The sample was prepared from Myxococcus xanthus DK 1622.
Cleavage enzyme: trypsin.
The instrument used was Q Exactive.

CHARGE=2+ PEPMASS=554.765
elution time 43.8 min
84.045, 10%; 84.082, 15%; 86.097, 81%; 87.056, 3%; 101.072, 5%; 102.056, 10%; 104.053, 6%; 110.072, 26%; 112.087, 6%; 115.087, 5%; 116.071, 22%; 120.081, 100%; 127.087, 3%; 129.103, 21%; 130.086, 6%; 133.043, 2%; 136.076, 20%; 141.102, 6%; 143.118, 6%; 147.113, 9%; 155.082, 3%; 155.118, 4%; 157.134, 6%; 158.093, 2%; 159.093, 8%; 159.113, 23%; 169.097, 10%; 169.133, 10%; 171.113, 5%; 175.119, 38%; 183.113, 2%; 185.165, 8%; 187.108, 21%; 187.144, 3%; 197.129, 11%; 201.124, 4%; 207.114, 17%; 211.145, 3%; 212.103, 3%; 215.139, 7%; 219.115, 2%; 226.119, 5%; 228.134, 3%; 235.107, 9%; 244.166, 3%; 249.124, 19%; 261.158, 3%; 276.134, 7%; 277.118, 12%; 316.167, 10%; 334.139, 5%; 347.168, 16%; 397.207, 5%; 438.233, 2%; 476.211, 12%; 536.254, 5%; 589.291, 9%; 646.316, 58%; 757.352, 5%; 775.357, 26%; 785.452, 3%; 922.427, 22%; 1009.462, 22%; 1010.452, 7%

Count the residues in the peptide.
Residues: 10.

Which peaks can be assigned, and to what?
84.05 is immonium E-H2O; 86.10 is immonium L/I; 102.06 is immonium E; 112.09 is immonium R-NH3; 120.08 is immonium F; 143.12 is int(GL-CO); 158.09 is y1-NH3; 159.11 is a2; 169.10 is b2-H2O; 171.11 is int(GL); 175.12 is y1; 187.11 is b2; 207.11 is int(SF-CO); 235.11 is int(SF); 249.12 is int(FE-CO); 277.12 is int(FE); 316.17 is b3-H2O; 334.14 is int(FEG); 347.17 is y3; 476.21 is y4; 589.29 is y5; 646.32 is y6; 757.35 is y7-H2O; 775.36 is y7; 922.43 is y8; 1009.46 is y9

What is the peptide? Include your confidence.
VSFEGLEGDR, 0.99

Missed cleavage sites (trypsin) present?
Missed cleavages: none.